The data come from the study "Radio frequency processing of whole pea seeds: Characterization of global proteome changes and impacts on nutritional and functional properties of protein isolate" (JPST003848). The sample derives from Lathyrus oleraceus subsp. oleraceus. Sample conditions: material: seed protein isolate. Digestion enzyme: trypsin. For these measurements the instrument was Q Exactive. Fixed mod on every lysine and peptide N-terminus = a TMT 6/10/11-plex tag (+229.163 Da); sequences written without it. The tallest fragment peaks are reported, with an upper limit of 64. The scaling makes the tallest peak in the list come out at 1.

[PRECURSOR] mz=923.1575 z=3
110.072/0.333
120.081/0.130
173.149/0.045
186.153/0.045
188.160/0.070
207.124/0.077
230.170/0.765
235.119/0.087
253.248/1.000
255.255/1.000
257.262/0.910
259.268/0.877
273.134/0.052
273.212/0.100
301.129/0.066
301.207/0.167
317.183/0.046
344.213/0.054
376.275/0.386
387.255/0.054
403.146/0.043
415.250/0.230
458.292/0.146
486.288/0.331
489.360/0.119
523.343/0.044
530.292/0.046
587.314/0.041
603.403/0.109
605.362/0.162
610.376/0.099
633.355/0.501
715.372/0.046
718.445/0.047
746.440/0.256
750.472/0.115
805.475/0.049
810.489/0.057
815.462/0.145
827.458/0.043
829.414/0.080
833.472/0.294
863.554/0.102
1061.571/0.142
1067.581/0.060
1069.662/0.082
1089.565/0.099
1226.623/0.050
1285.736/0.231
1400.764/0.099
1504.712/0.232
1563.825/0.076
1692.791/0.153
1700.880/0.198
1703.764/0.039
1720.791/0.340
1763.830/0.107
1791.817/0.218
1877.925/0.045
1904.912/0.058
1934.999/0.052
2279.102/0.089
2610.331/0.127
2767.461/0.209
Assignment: ANAFLSPHHYDSEAILFNIK plus a sodium ion in place of a proton (+21.982 Da), site not determined
Probability correct: 0.90
From protein: p54 protein (p54, O49927)
Protein's organism: Pisum sativum
Measured neutral mass: 2766.451 Da
Identified fragments: 110.07 H immonium, 120.08 F immonium, 207.12 int. PH-CO, 230.17 cleaved tag, 235.12 int. PH, 273.13 int. HY-CO, 273.21 a1, 301.13 int. HY, 301.21 b1, 376.28 y1, 387.26 a2, 415.25 b2, 458.29 a3, 486.29 b3, 489.36 y2, 603.40 y3, 605.36 a4, 633.36 b4, 718.45 a5, 746.44 b5, 750.47 y4, 805.48 a6, 815.46 b6-H2O, 833.47 b6, 863.55 y5, 1067.58 b8, 1400.76 y10, 1504.71 b11, 1563.83 y11, 1692.79 a13, 1700.88 y12, 1703.76 b13-NH3, 1720.79 b13, 1763.83 a14, 1791.82 b14, 1904.91 b15, 1935.00 y14, 2279.10 b18, 2767.46 precursor